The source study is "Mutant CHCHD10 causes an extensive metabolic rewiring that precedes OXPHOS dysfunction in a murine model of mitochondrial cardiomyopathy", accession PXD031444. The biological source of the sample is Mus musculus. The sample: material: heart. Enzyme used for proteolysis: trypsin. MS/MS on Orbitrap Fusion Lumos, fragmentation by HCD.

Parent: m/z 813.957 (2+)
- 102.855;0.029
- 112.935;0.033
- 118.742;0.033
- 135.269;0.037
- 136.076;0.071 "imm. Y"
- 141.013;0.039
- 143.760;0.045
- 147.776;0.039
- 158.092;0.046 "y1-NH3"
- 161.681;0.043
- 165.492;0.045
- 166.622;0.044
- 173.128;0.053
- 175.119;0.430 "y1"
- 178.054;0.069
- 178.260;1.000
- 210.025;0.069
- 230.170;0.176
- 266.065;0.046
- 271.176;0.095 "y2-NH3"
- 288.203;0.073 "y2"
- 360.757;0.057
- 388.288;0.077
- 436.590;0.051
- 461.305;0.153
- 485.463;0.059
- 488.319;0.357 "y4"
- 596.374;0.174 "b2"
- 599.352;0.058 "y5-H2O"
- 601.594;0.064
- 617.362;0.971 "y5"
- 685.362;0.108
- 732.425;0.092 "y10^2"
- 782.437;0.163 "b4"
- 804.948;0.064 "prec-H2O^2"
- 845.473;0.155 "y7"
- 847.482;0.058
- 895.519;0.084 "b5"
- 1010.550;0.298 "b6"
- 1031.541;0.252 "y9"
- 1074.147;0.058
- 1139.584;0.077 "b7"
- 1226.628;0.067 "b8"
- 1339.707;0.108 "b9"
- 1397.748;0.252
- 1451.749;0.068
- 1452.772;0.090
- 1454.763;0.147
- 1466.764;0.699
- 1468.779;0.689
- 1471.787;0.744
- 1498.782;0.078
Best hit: YK(+304.21)GELDESLLR, confident, 99%
Molecular formula: C66[13C]7H120N16[15N]2O23
Calculated monoisotopic mass: 1625.8949 Da
Matched intensity: 41%
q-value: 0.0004
Measured neutral mass: 1625.899 Da